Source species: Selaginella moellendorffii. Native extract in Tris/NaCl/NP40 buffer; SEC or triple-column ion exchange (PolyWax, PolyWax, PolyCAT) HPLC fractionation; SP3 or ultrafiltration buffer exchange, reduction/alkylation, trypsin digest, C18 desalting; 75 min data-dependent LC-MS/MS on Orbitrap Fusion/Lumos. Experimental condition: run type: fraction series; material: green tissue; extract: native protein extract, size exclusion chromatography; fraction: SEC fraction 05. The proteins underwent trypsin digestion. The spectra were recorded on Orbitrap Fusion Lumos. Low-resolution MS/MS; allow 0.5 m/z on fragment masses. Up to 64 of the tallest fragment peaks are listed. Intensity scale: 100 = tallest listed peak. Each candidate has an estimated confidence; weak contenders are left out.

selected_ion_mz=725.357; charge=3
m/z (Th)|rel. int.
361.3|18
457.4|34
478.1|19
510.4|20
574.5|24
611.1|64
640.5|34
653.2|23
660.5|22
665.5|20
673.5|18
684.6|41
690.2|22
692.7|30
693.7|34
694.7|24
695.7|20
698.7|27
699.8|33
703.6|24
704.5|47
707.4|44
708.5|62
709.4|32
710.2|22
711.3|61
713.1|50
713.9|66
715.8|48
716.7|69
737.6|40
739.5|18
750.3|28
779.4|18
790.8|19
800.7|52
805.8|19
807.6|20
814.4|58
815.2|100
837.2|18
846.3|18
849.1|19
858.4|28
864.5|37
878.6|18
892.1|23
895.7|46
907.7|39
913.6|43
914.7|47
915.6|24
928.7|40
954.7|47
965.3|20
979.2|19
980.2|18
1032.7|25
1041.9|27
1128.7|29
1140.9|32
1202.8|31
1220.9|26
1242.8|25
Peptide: LHDTVLQM[+15.9949]PDLYNSAVGER
Chance of being right: 85%
Modifications: oxidation on M8 | Calculated monoisotopic mass: 2173.0474 Da | Matched intensity: 13%
Labelled peaks: 361.3: y3 | 611.1: y11^2 | 684.6: y12^2 | 478.1: b8^2 | 640.5: b11^2 | 858.4: b15^2 | 907.7: b16^2 | 739.5: y13-18^2 | 849.1: b15-18^2